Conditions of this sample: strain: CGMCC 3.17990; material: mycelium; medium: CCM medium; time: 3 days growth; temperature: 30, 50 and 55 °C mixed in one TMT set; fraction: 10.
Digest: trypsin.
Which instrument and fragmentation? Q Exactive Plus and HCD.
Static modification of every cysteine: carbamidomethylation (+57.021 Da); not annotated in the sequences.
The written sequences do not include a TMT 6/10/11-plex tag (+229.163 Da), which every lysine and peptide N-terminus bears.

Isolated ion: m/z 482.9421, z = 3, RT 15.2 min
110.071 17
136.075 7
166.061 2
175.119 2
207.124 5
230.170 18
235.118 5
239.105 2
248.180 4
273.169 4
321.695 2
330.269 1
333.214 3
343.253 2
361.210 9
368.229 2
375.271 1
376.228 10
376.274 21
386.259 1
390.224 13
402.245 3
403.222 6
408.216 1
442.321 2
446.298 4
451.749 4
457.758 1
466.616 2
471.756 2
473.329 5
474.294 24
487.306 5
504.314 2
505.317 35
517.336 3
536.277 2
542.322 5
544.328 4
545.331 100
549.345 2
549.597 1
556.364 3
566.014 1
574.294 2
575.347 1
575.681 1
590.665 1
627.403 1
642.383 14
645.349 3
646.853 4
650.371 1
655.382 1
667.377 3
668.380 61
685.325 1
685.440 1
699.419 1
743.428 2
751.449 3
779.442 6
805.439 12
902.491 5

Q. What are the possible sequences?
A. {"MIAPHYEK": "high, 99%"}

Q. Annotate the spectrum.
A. y1 376.274 | y2 505.317 | y3 668.380 | y4 805.439 | y4²⁺ 403.222 | y5 902.491 | y5²⁺ 451.749 | b1 361.210 | b2 474.294 | b3 545.331 | b4 642.383 | b5 779.442 | b5²⁺ 390.224 | b6²⁺ 471.756 | b7²⁺ 536.277 | y2-H2O 487.306 | y3-H2O 650.371 | a1 333.214 | a2 446.298 | a3 517.336 | a5 751.449 | int PH-CO 207.124 | int PH 235.118 | immonium H 110.071 | immonium Y 136.075 | whole tag 230.170

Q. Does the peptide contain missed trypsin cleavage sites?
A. The peptide contains none.